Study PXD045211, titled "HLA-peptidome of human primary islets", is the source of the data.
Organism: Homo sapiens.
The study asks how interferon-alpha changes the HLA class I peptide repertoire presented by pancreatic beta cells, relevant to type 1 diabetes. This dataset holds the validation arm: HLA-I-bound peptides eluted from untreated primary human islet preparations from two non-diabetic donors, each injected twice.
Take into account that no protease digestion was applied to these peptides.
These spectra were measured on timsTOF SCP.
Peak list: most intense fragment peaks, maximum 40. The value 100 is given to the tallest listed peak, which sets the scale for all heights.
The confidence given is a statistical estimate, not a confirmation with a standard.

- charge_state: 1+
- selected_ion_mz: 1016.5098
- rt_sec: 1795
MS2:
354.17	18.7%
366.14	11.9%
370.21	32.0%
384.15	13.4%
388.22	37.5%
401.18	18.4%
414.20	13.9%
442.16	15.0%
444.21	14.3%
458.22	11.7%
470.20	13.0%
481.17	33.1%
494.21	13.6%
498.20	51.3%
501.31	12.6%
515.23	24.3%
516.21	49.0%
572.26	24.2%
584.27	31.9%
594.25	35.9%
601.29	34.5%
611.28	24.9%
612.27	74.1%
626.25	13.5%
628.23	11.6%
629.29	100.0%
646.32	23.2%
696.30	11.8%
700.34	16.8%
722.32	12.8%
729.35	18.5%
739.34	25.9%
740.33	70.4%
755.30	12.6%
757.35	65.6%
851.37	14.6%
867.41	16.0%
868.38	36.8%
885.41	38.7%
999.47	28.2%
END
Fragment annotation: 370.21 (y(3)-H2O); 384.15 (b(4)-NH3); 388.22 (y(3)); 401.18 (b(4)); 444.21 (internal NTDI); 458.22 (internal TDIQ); 498.20 (b(5)-H2O); 501.31 (y(4)); 516.21 (b(5)); 601.29 (a(6)); 611.28 (b(6)-H2O); 612.27 (b(6)-NH3); 629.29 (b(6)); 700.34 (y(6)-NH3); 729.35 (a(7)); 739.34 (b(7)-H2O); 740.33 (b(7)-NH3); 757.35 (b(7)); 867.41 (b(8)-H2O); 868.38 (b(8)-NH3); 885.41 (b(8)); 999.47 (parent-NH3)
Proposed peptides:
- GQNTDIQQI [almost certain, 98%]
Modified residues: none
Formula: C41H69N13O17
Monoisotopic mass: 1015.4934 Da
Matched intensity: 70%
Bond coverage: 5 of 8
Protein: Homeobox protein TGIF1 (TGIF1, Q15583)
Location: 324-332
Measured neutral mass: 1015.503 Da